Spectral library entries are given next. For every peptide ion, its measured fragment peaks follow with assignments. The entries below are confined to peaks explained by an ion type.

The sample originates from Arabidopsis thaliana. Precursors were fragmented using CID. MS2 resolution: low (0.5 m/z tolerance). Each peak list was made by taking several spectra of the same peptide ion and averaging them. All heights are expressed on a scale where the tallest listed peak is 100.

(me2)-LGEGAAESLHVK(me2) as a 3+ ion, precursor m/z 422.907
274.37:11 y2,456.36:18 b5,470.52:32 y9^2+,524.49:15 y4,
527.43:21 b6,563.59:100 y11^2+,611.58:19 y5,656.42:13 b7,
740.54:11 y6
Match confidence: confident